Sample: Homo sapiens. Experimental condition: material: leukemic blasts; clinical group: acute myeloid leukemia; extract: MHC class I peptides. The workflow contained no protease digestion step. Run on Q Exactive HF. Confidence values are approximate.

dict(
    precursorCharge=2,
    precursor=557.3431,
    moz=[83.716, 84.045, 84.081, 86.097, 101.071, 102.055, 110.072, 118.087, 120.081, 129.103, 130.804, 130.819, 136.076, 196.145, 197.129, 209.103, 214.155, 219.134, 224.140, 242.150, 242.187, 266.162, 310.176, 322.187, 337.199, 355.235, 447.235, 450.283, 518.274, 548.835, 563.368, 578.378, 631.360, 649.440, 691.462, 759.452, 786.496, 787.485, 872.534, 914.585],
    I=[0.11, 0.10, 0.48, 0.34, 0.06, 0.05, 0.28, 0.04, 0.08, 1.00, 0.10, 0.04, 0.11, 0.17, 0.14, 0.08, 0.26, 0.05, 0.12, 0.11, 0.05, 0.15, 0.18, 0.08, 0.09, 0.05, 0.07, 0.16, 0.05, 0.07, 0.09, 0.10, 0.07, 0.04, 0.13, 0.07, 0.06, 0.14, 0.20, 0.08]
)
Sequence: QLLKLAHKY (0.99)
PTMs: none | Precursor error: +0.9 ppm | Share of listed intensity explained: 63% | Bond coverage: 6 of 8 | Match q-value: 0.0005 | Neutral mass: 1112.672 Da
Fragment assignments: imm. K-17 = 84.081; imm. L/I = 86.097; imm. H = 110.072; a2 = 214.155; y7 = 872.534; y2 = 310.176; internal KLAH = 450.283; internal HK = 266.162; b7-17 = 787.485; b2-18 = 224.140; imm. Y = 136.076; b2 = 242.150; imm. Q-17 = 84.045; internal AHK = 337.199; internal AH = 209.103; b8-18 = 914.585; internal LAH = 322.187; y3 = 447.235; precursor-17^2+ = 548.835; y5 = 631.360; y6 = 759.452; b7-18 = 786.496; a1 = 101.071; y4 = 518.274; internal LK = 242.187; b3 = 355.235; b6-18 = 649.440